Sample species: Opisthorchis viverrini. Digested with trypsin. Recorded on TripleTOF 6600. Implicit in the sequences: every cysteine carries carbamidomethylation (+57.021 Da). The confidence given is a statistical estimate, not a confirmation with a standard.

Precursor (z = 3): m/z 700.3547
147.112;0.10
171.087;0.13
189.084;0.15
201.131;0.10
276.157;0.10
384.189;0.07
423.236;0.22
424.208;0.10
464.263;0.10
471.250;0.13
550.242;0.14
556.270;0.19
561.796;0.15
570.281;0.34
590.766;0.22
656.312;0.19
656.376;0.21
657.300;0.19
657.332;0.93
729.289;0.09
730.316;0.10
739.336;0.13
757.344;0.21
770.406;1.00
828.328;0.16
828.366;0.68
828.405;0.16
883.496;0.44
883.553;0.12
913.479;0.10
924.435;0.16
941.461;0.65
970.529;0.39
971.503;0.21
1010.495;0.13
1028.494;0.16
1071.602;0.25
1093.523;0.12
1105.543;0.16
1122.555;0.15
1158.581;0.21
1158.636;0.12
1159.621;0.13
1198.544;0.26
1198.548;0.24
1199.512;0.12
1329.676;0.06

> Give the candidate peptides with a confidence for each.
VPSNETEAISTSLLSFFEK - 99%

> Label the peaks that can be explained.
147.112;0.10 y1
171.087;0.13 ?
189.084;0.15 int. ST
201.131;0.10 ?
276.157;0.10 y2
384.189;0.07 ?
423.236;0.22 y3
424.208;0.10 ?
464.263;0.10 ?
471.250;0.13 ?
550.242;0.14 ?
556.270;0.19 ?
561.796;0.15 ?
570.281;0.34 y4
590.766;0.22 ?
656.312;0.19 ?
656.376;0.21 ?
657.300;0.19 ?
657.332;0.93 y5
729.289;0.09 ?
730.316;0.10 ?
739.336;0.13 b7-H2O
757.344;0.21 b7
770.406;1.00 y6
828.328;0.16 ?
828.366;0.68 b8
828.405;0.16 ?
883.496;0.44 y7
883.553;0.12 ?
913.479;0.10 a9
924.435;0.16 b9-NH3
941.461;0.65 b9
970.529;0.39 y8
971.503;0.21 ?
1010.495;0.13 b10-H2O
1028.494;0.16 b10
1071.602;0.25 y9
1093.523;0.12 ?
1105.543;0.16 ?
1122.555;0.15 ?
1158.581;0.21 y10
1158.636;0.12 ?
1159.621;0.13 ?
1198.544;0.26 ?
1198.548;0.24 b12-H2O
1199.512;0.12 b12-NH3
1329.676;0.06 b13

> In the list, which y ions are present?
y1, y2, y3, y4, y5, y6, y7, y8, y9 and y10.

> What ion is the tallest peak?
The peak at m/z 770.406 belongs to y6, i.e. the last 6 residues (LSFFEK), charge 1+.

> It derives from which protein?
GDP dissociation inhibitor (X801_06348, A0A1S8WTQ2), residues 119 to 137.

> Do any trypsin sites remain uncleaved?
None.